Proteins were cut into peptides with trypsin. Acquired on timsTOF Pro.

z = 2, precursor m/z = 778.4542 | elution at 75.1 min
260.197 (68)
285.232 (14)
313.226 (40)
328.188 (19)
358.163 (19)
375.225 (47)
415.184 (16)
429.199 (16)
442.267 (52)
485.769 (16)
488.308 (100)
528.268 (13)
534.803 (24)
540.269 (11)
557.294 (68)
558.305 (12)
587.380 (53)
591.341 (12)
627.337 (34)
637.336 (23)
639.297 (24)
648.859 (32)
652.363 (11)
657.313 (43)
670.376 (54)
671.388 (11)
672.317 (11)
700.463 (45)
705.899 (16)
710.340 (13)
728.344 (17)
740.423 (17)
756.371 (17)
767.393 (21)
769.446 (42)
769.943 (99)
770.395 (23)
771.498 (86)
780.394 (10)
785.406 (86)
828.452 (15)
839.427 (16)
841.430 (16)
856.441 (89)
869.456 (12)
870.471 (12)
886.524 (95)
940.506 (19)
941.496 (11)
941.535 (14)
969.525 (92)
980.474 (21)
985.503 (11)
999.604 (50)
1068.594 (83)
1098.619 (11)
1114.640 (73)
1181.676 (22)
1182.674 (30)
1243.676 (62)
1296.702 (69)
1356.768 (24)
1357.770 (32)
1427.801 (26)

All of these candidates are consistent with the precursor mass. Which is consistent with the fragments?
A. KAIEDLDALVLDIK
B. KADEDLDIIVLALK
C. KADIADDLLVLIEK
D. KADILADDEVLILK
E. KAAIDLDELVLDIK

Candidate A. How many b and y ions match? 25 for A, 6 for B, 2 for C, 5 for D and 15 for E.

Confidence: almost certain
Matched peaks: y2 at 260.197, a3 at 285.232, b3 at 313.226, internal VLD at 328.188, internal IED at 358.163, y3 at 375.225, internal DLDA at 415.184, internal AIED at 429.199, b4 at 442.267, y4 at 488.308, b10^2 at 534.803, b5-NH3 at 540.269, b5 at 557.294, y5 at 587.380, b11^2 at 591.341, b12^2 at 648.859, b6-H2O at 652.363, b6 at 670.376, y6 at 700.463, y13-NH3^2 at 705.899, b7-H2O at 767.393, precursor-H2O^2 at 769.446, precursor-NH3^2 at 769.943, y7 at 771.498, b7 at 785.406, a8 at 828.452, b8-NH3 at 839.427, b8 at 856.441, y8 at 886.524, a9 at 941.535, b9 at 969.525, y9 at 999.604, b10 at 1068.594, y10 at 1114.640, b11 at 1181.676, b11 isotope at 1182.674, y11 at 1243.676, b12 at 1296.702, y12 at 1356.768, y12 isotope at 1357.770, y13 at 1427.801